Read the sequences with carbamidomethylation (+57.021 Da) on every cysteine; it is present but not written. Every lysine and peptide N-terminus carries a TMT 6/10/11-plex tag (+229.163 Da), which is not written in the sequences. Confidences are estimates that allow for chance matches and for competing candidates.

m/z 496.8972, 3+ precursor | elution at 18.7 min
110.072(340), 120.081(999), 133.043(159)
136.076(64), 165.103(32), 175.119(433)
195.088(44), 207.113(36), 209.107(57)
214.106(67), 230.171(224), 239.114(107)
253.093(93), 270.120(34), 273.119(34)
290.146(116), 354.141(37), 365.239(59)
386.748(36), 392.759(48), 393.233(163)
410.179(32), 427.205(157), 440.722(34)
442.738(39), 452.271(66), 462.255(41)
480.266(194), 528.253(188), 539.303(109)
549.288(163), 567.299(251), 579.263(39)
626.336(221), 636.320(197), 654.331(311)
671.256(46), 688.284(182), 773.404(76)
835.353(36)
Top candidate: YSSSFCTHDR [firm, 99%]
PTMs: only the fixed ones
Molecular formula: C60[13C]4H94N17[15N]O21S
Precursor mass error: +2.1 ppm
Explained intensity: 91%
Bond coverage: 9 of 9
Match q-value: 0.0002
Residues whose order the peaks leave open: none
Fragment ions:
110.072(340) [imm(H)], 120.081(999) [imm(F)], 133.043(159) [imm(C(cam))]
136.076(64) [imm(Y)], 165.103(32) [?], 175.119(433) [y1]
195.088(44) [?], 207.113(36) [?], 209.107(57) [?]
214.106(67) [y3(2+)], 230.171(224) [intact tag], 239.114(107) [internal TH]
253.093(93) [internal HD], 270.120(34) [?], 273.119(34) [y2-17]
290.146(116) [y2], 354.141(37) [internal THD], 365.239(59) [a1]
386.748(36) [?], 392.759(48) [?], 393.233(163) [b1]
410.179(32) [y3-17], 427.205(157) [y3], 440.722(34) [?]
442.738(39) [?], 452.271(66) [a2], 462.255(41) [b2-18]
480.266(194) [b2], 528.253(188) [y4], 539.303(109) [a3]
549.288(163) [b3-18], 567.299(251) [b3], 579.263(39) [?]
626.336(221) [a4], 636.320(197) [b4-18], 654.331(311) [b4]
671.256(46) [y5-17], 688.284(182) [y5], 773.404(76) [?]
835.353(36) [y6]

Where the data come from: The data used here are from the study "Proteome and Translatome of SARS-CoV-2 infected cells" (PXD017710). Source organism: Homo sapiens. Protease used: trypsin. MS/MS on Q Exactive HF, fragmentation by HCD.